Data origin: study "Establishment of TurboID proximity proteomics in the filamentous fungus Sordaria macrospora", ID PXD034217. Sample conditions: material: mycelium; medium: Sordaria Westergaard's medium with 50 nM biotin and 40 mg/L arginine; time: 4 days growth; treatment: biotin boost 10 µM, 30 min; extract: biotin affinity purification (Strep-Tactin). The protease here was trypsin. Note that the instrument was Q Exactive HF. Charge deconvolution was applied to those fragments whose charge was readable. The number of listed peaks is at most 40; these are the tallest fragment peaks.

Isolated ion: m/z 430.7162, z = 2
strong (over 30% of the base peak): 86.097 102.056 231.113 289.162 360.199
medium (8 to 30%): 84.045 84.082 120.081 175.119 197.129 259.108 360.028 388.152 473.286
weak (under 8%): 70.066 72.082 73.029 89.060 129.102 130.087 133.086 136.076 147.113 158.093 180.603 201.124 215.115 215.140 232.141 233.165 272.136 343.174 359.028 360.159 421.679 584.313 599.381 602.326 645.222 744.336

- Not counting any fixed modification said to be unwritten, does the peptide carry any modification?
  Yes, the peptide has cyclisation to pyroglutamate on the N-terminus.

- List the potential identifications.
  [Gln->pyro-Glu]-QFEIAGGR (99%)

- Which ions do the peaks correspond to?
  * 84.045 = a1
* 86.097 = imm. L/I
* 102.056 = imm. E
* 120.081 = imm. F
* 158.093 = y1-NH3
* 175.119 = y1
* 180.603 = y4^2+
* 215.115 = y2-NH3
* 231.113 = a2
* 232.141 = y2
* 259.108 = b2
* 272.136 = y3-NH3
* 289.162 = y3
* 343.174 = y4-NH3
* 360.159 = a3
* 360.199 = y4
* 388.152 = b3
* 473.286 = y5
* 584.313 = y6-H2O
* 602.326 = y6